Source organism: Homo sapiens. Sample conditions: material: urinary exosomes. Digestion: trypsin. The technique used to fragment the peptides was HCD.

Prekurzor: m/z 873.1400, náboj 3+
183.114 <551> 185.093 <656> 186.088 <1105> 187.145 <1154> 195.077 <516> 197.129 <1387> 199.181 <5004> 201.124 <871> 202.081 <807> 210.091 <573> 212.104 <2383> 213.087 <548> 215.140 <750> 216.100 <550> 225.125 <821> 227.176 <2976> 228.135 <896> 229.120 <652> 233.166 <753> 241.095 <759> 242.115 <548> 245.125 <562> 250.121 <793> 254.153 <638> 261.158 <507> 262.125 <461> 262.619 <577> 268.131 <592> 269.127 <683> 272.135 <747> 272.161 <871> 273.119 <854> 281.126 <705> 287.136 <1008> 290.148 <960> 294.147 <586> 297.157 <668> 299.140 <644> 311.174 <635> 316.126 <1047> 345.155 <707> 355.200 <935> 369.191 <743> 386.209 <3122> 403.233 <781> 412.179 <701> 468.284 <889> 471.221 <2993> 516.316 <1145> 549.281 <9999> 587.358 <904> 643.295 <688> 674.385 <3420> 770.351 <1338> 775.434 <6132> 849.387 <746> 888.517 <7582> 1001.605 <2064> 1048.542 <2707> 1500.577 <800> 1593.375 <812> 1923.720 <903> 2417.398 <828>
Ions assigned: 290.148 = y(2), 403.233 = y(3), 516.316 = y(4), 587.358 = y(5), 674.385 = y(6), 775.434 = y(7), 888.517 = y(8), 1001.605 = y(9), 227.176 = b(2), 272.135 = y(2)-H2O, 273.119 = y(2)-NH3, 386.209 = y(3)-NH3, 199.181 = a(2), 185.093 = int(PS), 186.088 = int(GQ), 187.145 = int(TI-CO), 197.129 = int(TI-H2O), 201.124 = int(LD-CO), 212.104 = int(NP), 215.140 = int(TI), 216.100 = int(SQ), 228.135 = int(IN), 229.120 = int(LD), 254.153 = int(SAL-H2O), 269.127 = int(TGQ-H2O), 272.161 = int(SAL), 287.136 = int(TGQ), 316.126 = int(GGNS), 471.221 = int(PSTGQ)
Peptide matches:
1. IIGGNSQFTINPSTGQIITSALLDR selected as M+1 [probable, 90%]
PTMs: none
Formula: C114H190N32O38
Monoisotopic mass: 2615.3919 Da
Explained intensity: 60%
From protein: Protocadherin Fat 4 (FAT4, Q6V0I7)
Protein positions: 2401-2425
Species: Homo sapiens